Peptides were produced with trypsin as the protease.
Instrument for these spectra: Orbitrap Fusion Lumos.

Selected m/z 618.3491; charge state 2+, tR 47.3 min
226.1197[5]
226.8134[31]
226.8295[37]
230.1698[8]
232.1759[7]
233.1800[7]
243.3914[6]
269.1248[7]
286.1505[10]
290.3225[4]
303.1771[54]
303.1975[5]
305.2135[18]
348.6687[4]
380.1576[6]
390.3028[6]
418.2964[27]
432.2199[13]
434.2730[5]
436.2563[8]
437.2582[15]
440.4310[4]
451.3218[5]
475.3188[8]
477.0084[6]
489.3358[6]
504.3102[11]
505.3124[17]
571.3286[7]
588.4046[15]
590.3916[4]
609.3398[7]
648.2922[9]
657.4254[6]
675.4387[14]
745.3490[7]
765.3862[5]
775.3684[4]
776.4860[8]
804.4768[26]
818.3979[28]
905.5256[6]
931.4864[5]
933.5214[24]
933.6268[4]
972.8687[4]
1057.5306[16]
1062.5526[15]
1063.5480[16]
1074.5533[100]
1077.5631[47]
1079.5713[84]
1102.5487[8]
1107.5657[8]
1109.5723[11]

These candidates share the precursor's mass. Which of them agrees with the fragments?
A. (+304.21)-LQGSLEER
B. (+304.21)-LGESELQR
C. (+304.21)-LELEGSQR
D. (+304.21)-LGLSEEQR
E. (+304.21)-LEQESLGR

D; (+304.21)-LGLSEEQR. The matched b and y ions number 2 for A, 5 for B, 4 for C, 10 for D and 2 for E.

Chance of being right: 99%
Fragment assignments: {"286.15": "y2-NH3", "303.18": "y2", "305.21": "tag ion", "390.30": "a1", "418.30": "b1", "432.22": "y3", "475.32": "b2", "588.40": "b3", "609.34": "p-H2O^2", "648.29": "y5", "657.43": "b4-H2O", "675.44": "b4", "776.49": "a5", "804.48": "b5", "818.40": "y7", "905.53": "a6", "933.52": "b6"}